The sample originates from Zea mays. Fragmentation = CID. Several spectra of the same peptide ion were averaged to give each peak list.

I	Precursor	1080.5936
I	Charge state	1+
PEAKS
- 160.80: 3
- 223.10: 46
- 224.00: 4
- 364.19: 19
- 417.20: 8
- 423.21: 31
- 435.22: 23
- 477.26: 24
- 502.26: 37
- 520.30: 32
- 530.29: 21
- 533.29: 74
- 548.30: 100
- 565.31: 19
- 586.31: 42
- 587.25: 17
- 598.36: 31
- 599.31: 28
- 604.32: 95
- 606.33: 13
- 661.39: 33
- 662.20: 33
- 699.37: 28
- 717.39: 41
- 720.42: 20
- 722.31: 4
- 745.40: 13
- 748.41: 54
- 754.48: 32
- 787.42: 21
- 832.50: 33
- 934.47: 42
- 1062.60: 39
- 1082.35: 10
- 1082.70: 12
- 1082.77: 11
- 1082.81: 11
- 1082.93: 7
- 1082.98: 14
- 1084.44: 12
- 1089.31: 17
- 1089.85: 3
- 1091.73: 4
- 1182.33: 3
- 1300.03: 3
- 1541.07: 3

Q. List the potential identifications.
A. SYLIAISGEK (confident)

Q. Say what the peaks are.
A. 223.10 [a_2+], 364.19 [b_3+], 477.26 [b_4+], 520.30 [a_5+], 530.29 [b_5-H2O+], 533.29 [y_5+], 548.30 [b_5+], 586.31 [y_6-H2O+], 604.32 [y_6+], 661.39 [b_6+], 717.39 [y_7+], 720.42 [a_7+], 748.41 [b_7+], 787.42 [b_8-H2O+], 934.47 [b_9+], 1062.60 [precursor-H2O+]

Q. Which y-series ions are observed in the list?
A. y5, y6 and y7.

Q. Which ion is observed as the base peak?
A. The annotation at m/z 548.30 is b_5+, which stands for the first 5 residues (SYLIA), charge 1+.

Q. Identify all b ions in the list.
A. b3, b4, b5, b6, b7 and b9.